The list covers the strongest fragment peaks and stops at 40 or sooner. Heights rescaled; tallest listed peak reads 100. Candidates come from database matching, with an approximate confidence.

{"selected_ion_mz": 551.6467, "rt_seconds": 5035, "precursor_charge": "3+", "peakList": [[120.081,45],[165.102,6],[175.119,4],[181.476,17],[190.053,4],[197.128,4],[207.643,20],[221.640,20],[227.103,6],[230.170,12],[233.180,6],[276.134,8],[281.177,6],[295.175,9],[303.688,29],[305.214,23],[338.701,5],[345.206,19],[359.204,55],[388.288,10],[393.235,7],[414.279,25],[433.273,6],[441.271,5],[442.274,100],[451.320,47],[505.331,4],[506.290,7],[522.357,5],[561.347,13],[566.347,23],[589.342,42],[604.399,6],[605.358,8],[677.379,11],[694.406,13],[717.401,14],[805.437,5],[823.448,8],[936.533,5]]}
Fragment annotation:
  451.320 y1
  566.347 y2
  694.406 y3
  823.448 y4
  936.533 y5
  442.274 b1
  221.640 b1^2+
  589.342 b2
  295.175 b2^2+
  717.401 b3
  359.204 b3^2+
  677.379 y3-NH3
  338.701 y3-H2O^2+
  805.437 y4-H2O
  414.279 a1
  561.347 a2
  276.134 int FQ
  120.081 immonium F
  305.214 tag ion
First choice: [TMTpro]-HFQLEQDK[TMTpro]
Chance of being right: 99%
Competing matches: n/a
Mods: a TMTpro tag on the N-terminus and a TMTpro tag on K8; Elemental formula: C62[13C]14H119N15[15N]4O21; Source protein: Fatty acid synthase (Fasn, P19096); Protein positions: 1509-1516; Stretches of unproven order: none

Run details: The study's record names Homo sapiens and Mus musculus. The sample: run type: fraction series; material: hippocampus; tmt channels: wild type and Crbn knockout mice (4 each); fraction: 7. Enzymatic digestion was performed using trypsin. Fragmentation was carried out by HCD, with Orbitrap Eclipse as the instrument.